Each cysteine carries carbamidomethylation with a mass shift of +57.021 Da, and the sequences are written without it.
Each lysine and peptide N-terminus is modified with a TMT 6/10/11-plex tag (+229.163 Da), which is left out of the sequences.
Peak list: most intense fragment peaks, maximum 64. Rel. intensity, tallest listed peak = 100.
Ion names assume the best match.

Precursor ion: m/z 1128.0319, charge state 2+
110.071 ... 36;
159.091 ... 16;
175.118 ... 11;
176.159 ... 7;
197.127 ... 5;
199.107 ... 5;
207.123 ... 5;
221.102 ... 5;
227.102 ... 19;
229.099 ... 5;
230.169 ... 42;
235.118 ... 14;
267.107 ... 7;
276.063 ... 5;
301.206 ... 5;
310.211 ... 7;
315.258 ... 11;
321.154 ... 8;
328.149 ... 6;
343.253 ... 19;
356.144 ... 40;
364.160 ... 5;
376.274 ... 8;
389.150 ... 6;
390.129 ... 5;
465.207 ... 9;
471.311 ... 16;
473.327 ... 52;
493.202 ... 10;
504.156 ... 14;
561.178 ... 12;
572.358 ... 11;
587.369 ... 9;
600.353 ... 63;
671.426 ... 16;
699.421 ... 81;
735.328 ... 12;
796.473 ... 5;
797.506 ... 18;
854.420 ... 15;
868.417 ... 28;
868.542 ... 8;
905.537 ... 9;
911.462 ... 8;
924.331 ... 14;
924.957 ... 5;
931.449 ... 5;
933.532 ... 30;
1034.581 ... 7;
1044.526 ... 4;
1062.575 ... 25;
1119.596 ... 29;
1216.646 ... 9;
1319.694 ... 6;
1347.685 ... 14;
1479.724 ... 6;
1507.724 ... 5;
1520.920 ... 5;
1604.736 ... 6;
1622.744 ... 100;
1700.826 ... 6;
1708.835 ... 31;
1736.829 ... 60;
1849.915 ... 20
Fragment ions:
343.253 b1+ +I
471.311 b2+ +Q
600.353 b3+ +E
699.421 b4+ +V
796.473 b5+ +P
933.532 b6+ +H
1062.575 b7+ +E
1119.596 b8+ +G
1216.646 b9+ +P
1347.685 b10+ +M
1507.724 b11+ +C
1622.744 b12+ +D
868.417 b13++ +L
924.957 b14++ +L
1604.736 b12-H2O+
315.258 a1+
572.358 a3+
671.426 a4+
905.537 a6+
1034.581 a7+
1319.694 a10+
1479.724 a11+
197.127 int. VP
207.123 int. PH-CO
229.099 int. PM
235.118 int. PH
267.107 int. HE
276.063 int. CD
364.160 int. PHE
389.150 int. CDL
504.156 int. PMCD
110.071 imm. H
159.091 imm. W
230.169 tag ion
Leading candidate: IQEVPHEGPMCDLLWSD
Probability correct: 0.99
Modified residues: only the fixed ones; Calculated monoisotopic mass: 2254.0601 Da; Share of listed intensity explained: 61%; Bonds covered: 14 of 16; Order not fixed by the main ion series: W15-D17

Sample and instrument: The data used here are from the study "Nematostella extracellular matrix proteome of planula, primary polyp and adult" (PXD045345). The sample was taken from Nematostella vectensis. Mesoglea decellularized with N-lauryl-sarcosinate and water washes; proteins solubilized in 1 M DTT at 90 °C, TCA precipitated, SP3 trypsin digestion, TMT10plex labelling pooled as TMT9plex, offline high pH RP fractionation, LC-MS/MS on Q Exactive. The sample: material: decellularized mesoglea (extracellular matrix). For digestion, trypsin was used. Measurements were performed with Q Exactive as the instrument.